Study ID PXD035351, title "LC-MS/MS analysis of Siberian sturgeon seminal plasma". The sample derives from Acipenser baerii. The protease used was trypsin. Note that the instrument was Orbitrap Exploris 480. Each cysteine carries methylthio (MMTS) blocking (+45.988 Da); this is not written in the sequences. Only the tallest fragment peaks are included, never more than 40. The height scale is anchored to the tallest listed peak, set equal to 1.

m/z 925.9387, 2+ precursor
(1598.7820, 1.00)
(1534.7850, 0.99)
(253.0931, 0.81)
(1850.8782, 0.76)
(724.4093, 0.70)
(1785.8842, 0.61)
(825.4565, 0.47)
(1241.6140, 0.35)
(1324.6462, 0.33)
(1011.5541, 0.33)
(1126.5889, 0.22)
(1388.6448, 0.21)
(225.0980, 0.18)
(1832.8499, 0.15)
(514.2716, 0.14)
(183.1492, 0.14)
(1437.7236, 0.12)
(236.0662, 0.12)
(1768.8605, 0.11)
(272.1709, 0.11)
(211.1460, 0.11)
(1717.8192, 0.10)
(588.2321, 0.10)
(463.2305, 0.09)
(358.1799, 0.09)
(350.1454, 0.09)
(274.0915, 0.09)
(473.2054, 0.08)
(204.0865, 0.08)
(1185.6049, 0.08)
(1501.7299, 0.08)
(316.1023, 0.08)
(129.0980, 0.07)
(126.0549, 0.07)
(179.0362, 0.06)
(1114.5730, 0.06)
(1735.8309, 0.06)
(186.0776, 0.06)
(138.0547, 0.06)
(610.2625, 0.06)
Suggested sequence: DHPLM(+15.99)DDSVTPIGGQPR, secure, 99%
PTMs: oxidation on M5
Molecular formula: C77H123N23O28S
Matched intensity: 82%
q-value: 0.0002
Explained peaks:
(1598.7820, 1.00) "y15+"
(1534.7850, 0.99) "y15-CH4SO+"
(253.0931, 0.81) "b2+"
(1850.8782, 0.76) "prec+"
(724.4093, 0.70) "y7+"
(1785.8842, 0.61) "n/a"
(825.4565, 0.47) "y8+"
(1241.6140, 0.35) "y12+"
(1324.6462, 0.33) "y13-CH4SO+"
(1011.5541, 0.33) "y10+"
(1126.5889, 0.22) "y11+"
(1388.6448, 0.21) "y13+"
(225.0980, 0.18) "a2+"
(1832.8499, 0.15) "n/a"
(514.2716, 0.14) "y5+"
(183.1492, 0.14) "int(PL-CO)"
(1437.7236, 0.12) "y14-CH4SO+"
(236.0662, 0.12) "n/a"
(1768.8605, 0.11) "n/a"
(272.1709, 0.11) "y2+"
(211.1460, 0.11) "int(PL)"
(1717.8192, 0.10) "y16-H2O+"
(588.2321, 0.10) "int(PLM(+15.99)DD)"
(463.2305, 0.09) "b4+"
(358.1799, 0.09) "int(PLM(+15.99))"
(350.1454, 0.09) "b3+"
(274.0915, 0.09) "n/a"
(473.2054, 0.08) "int(PLM(+15.99)D)"
(204.0865, 0.08) "n/a"
(1185.6049, 0.08) "n/a"
(1501.7299, 0.08) "y14+"
(316.1023, 0.08) "n/a"
(129.0980, 0.07) "n/a"
(126.0549, 0.07) "n/a"
(179.0362, 0.06) "n/a"
(1114.5730, 0.06) "n/a"
(1735.8309, 0.06) "y16+"
(186.0776, 0.06) "n/a"
(138.0547, 0.06) "n/a"
(610.2625, 0.06) "b5+"